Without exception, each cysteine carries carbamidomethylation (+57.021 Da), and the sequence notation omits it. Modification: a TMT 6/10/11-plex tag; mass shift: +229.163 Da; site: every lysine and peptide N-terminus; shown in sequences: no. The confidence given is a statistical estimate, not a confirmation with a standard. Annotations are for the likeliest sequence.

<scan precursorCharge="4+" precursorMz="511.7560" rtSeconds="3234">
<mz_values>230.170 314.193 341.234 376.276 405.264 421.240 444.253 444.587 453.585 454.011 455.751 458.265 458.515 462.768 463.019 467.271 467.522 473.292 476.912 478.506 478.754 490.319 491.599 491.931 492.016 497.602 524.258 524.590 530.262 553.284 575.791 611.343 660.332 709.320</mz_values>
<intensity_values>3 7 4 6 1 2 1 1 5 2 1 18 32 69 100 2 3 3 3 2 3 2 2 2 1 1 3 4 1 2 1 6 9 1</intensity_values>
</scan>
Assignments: 376.28 is y1 +K | 490.32 is y2 +N | 314.19 is y3^2 +H | 421.24 is y5^2 +VD | 709.32 is b9^2 | 473.29 is y2-17 | 455.75 is y6-98^2 | 341.23 is b4-98^2 | 405.26 is b5-98^2 | 553.28 is b7-98^2 | 660.33 is b9-98^2 | 230.17 is whole tag
Proposed sequence: IRLS[Phospho]QES[Phospho]VDHNK 0.90
Monoisotopic mass: 2042.9957 Da
Bond coverage: 4 of 11
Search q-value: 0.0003
Organism: Plasmodium falciparum

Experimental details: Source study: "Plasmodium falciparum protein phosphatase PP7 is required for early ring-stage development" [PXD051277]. The sample is from Plasmodium falciparum 3D7. Sample conditions: strain: 3D7 DiCre PP7-HA:loxP; material: schizonts (saponin-lysed parasite pellet); medium: RPMI 1640 with Albumax II in human erythrocytes; extract: SMOAC phosphopeptide enrichment, basic reversed-phase fractionation; tmt channels: vehicle (DMSO) vs rapamycin-induced PP7 disruption, 5 each; fraction: fraction 4. Peptides were generated by digestion with trypsin. Instrument: Orbitrap Eclipse (fragmentation by CID).